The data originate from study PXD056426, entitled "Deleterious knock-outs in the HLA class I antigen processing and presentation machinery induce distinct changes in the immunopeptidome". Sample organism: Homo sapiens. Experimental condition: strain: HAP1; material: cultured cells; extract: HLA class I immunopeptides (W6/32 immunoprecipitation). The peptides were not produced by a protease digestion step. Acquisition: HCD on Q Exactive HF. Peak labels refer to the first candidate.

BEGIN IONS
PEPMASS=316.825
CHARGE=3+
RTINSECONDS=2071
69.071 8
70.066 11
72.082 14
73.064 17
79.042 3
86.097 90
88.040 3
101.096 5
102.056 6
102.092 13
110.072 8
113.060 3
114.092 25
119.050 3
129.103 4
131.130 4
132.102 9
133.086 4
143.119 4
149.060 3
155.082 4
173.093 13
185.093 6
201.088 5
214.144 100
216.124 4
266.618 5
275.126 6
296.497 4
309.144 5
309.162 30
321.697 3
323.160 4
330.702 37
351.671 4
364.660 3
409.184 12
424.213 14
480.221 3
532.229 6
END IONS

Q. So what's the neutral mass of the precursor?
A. By the relation M = (m/z − 1.00728) × 3, M is 947.453 Da.

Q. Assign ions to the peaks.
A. 132.102 y1+ +L | 201.088 b2+ +AE | 532.229 b5+ +HHG | 266.618 b5++ | 323.160 b6++ +I | 351.671 b7++ +G | 409.184 b8++ +D | 114.092 y1-H2O+ | 173.093 a2+ | 86.097 immonium L/I | 88.040 immonium D | 102.056 immonium E | 110.072 immonium H

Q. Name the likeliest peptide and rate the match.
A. AEHHGIGDL [confident]

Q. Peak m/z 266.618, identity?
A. That's b5++ at m/z 266.618, in other words the first 5 residues (AEHHG), charge 2+.

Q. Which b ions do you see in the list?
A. b2, b5, b6, b7 and b8.

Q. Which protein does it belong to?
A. Treslin (TICRR, Q7Z2Z1), residues 1470 to 1478.

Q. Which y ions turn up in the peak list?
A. y1.